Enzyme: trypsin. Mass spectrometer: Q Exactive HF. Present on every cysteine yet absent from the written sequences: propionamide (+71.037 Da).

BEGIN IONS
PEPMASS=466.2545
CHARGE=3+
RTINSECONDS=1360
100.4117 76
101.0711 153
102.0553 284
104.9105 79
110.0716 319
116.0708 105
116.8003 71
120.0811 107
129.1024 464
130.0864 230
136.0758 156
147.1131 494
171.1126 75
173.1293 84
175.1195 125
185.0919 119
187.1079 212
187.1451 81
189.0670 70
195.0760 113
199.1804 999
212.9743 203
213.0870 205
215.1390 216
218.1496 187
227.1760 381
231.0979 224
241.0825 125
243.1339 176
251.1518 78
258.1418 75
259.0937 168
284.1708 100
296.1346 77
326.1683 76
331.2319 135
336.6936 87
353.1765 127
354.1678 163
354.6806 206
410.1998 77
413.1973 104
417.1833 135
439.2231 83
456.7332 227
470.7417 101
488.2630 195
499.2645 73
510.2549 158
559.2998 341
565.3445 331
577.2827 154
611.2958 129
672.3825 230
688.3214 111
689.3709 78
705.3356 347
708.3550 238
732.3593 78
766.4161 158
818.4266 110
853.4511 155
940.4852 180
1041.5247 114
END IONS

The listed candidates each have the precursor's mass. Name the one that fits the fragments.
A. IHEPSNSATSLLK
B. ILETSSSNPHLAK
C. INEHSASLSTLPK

B, that is, ILETSSSNPHLAK.

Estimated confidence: very high, 99%
Identified fragments:
  199.1804 a2
  147.1131 y1
  129.1024 y1-H2O
  227.1760 b2
  565.3445 y5
  110.0716 imm(H)
  102.0553 imm(E)
  130.0864 y1-NH3
  218.1496 y2
  940.4852 y9
  766.4161 y7
  853.4511 y8
  577.2827 y11-NH3 2+
  331.2319 y3
  1041.5247 y10
  470.7417 y9 2+